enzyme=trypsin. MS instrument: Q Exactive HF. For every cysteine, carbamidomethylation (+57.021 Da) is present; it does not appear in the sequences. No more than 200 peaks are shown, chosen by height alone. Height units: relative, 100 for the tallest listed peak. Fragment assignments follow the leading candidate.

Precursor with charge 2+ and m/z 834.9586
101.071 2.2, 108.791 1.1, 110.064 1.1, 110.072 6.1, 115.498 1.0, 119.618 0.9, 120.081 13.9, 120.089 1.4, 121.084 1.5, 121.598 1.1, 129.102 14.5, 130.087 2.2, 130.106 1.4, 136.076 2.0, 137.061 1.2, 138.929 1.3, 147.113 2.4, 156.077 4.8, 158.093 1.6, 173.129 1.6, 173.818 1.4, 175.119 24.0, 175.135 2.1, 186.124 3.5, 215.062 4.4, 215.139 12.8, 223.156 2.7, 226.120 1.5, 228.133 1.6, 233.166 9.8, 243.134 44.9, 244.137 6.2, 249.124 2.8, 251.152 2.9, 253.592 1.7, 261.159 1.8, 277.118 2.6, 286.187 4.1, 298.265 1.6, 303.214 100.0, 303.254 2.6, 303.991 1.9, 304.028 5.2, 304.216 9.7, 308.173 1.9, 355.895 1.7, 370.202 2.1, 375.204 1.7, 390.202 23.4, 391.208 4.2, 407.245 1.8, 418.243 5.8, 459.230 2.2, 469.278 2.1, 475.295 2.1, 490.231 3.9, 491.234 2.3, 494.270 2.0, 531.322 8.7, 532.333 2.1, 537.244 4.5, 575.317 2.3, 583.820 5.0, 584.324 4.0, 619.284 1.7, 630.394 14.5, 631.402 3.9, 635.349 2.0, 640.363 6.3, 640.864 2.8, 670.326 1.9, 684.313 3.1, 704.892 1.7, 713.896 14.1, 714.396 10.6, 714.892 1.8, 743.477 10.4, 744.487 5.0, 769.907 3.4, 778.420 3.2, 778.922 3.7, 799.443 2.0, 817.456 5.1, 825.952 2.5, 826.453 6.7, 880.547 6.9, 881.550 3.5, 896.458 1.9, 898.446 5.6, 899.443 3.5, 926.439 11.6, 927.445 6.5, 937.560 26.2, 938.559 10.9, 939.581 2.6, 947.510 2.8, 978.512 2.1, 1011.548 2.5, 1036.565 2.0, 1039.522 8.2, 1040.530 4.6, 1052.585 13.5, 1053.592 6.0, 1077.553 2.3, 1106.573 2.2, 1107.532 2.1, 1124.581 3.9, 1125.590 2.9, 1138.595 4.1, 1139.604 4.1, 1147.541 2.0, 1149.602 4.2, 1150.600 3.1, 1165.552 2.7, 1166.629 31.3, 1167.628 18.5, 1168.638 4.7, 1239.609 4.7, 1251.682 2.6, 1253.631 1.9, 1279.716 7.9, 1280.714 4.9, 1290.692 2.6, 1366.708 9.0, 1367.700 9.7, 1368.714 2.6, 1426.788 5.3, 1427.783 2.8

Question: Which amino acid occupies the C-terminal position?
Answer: Residue: arginine (R).

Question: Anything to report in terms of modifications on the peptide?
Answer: No.

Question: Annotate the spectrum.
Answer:
175.119,y1+ +R
303.214,y2+ +K
418.243,y3+ +D
531.322,y4+ +L
630.394,y5+ +V
743.477,y6+ +I
880.547,y7+ +H
937.560,y8+ +G
469.278,y8++
1052.585,y9+ +D
1166.629,y10+ +N
583.820,y10++
1279.716,y11+ +I
640.363,y11++
1426.788,y12+ +F
713.896,y12++
778.420,y13++ +E
243.134,b2+ +LE
390.202,b3+ +F
926.439,b8+
1039.522,b9+ +I
1138.595,b10+ +V
1251.682,b11+ +L
1366.708,b12+ +D
158.093,y1-NH3+
286.187,y2-NH3+
1149.602,y10-NH3+
704.892,y12-H2O++
769.907,y13-NH3++
215.139,a2+
898.446,a8+
825.952,p-H2O++
826.453,p-NH3++
223.156,HI-CO internal
233.166,FI-CO internal
249.124,EF-CO internal
251.152,HI internal
261.159,FI internal
277.118,EF internal
308.173,GHI internal
375.204,FIN internal
490.231,FIND internal
110.072,imm(H)
120.081,imm(F)
121.084,imm(F) iso1
244.137,b2+ iso1
391.208,b3+ iso1
491.234,FIND internal iso1
584.324,y10++ iso1
631.402,y5+ iso1
640.864,y11++ iso1
714.396,y12++ iso1
714.892,y12++ iso2
744.487,y6+ iso1
778.922,y13++ iso1
881.550,y7+ iso1
899.443,a8+ iso1
927.445,b8+ iso1
938.559,y8+ iso1
1040.530,b9+ iso1
1053.592,y9+ iso1
1139.604,b10+ iso1
1150.600,y10-NH3+ iso1
1167.628,y10+ iso1
1168.638,y10+ iso2
1280.714,y11+ iso1
1367.700,b12+ iso1
1368.714,b12+ iso2
1427.783,y12+ iso1

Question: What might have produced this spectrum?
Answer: LEFINDGHIVLDKR
Confidence: confident, 99%

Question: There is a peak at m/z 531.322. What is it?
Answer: The ion at m/z 531.322 is y4+, corresponding to the last 4 residues (LDKR), charge 1+.